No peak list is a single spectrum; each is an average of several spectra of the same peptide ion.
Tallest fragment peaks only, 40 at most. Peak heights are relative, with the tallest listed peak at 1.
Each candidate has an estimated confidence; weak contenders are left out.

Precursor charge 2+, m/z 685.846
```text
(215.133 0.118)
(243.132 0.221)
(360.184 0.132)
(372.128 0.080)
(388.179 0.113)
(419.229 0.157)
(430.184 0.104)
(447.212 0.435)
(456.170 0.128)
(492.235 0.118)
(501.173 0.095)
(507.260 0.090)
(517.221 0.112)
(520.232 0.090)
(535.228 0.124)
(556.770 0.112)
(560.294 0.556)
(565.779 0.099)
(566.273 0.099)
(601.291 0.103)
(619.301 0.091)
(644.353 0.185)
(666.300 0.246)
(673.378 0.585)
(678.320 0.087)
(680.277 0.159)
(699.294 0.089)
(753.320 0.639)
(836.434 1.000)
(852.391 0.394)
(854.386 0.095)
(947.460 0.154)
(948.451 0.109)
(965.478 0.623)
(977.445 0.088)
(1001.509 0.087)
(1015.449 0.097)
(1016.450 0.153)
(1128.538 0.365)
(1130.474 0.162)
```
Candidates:
#1 ELYEYIINEGK (prob. 99%)
Chemical formula: C63H95N13O21 | Calculated monoisotopic mass: 1369.6765 Da | Explained intensity: 58% | Cleavages seen: 6 of 10 | Stretches of unproven order: E1-L2, N8-K11
Peak identities:
```text
(215.133 0.118) <a2>
(243.132 0.221) <b2>
(360.184 0.132) <none>
(372.128 0.080) <none>
(388.179 0.113) <b3-H2O>
(419.229 0.157) <none>
(430.184 0.104) <y4-NH3>
(447.212 0.435) <y4>
(456.170 0.128) <internal YEY>
(492.235 0.118) <none>
(501.173 0.095) <none>
(507.260 0.090) <none>
(517.221 0.112) <b4-H2O>
(520.232 0.090) <none>
(535.228 0.124) <b4>
(556.770 0.112) <none>
(560.294 0.556) <y5>
(565.779 0.099) <none>
(566.273 0.099) <none>
(601.291 0.103) <none>
(619.301 0.091) <none>
(644.353 0.185) <none>
(666.300 0.246) <none>
(673.378 0.585) <y6>
(678.320 0.087) <none>
(680.277 0.159) <b5-H2O>
(699.294 0.089) <none>
(753.320 0.639) <none>
(836.434 1.000) <y7>
(852.391 0.394) <none>
(854.386 0.095) <none>
(947.460 0.154) <y8-H2O>
(948.451 0.109) <y8-NH3>
(965.478 0.623) <y8>
(977.445 0.088) <none>
(1001.509 0.087) <none>
(1015.449 0.097) <none>
(1016.450 0.153) <none>
(1128.538 0.365) <y9>
(1130.474 0.162) <none>
```

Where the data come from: Organism of origin: Zea mays. Precursor fragmentation: CID.